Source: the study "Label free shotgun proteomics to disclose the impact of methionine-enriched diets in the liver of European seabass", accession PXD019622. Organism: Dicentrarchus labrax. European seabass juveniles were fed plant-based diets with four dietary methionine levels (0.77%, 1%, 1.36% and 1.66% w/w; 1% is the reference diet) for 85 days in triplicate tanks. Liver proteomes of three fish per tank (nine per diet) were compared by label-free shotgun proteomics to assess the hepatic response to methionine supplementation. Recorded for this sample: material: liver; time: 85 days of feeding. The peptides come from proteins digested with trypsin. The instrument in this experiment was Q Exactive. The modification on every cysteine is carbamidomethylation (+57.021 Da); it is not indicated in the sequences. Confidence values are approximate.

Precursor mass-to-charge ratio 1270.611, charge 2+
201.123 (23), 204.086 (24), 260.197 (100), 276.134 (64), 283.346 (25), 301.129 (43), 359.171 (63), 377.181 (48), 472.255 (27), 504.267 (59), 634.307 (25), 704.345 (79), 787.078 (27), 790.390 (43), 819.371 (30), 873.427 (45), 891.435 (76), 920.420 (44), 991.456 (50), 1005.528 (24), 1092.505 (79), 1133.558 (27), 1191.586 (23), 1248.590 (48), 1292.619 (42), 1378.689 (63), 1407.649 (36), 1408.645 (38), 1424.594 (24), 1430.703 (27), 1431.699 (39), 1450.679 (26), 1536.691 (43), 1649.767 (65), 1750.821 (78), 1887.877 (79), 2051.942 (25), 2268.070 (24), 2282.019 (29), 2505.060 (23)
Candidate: FQTIYHTLEDTVTATDAEEDLK
Reliability: 0.99
Elemental formula: C111H170N26O42
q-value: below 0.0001
From protein: Protein kinase C and casein kinase substrate in neurons 2 (pacsin2, A0A8C4ISG3)
Observed mass: 2539.207 Da
Peaks accounted for: {"y2 +LK": 260.197, "y4 +ED": 504.267, "y6 +AE": 704.345, "y7 +D": 819.371, "y8 +T": 920.420, "y9 +A": 991.456, "y10 +T": 1092.505, "y12 +TV": 1292.619, "y13 +D": 1407.649, "y14 +E": 1536.691, "y15 +L": 1649.767, "y16 +T": 1750.821, "y17 +H": 1887.877, "b2 +FQ": 276.134, "b3 +T": 377.181, "b6 +IYH": 790.390, "b7 +T": 891.435, "b9 +LE": 1133.558, "b10 +D": 1248.590, "b3-H2O": 359.171, "b4-H2O": 472.255, "b7-H2O": 873.427, "b12-H2O": 1430.703, "internal TV": 201.123, "internal YH": 301.129, "y13 isotope": 1408.645, "b12-H2O isotope": 1431.699}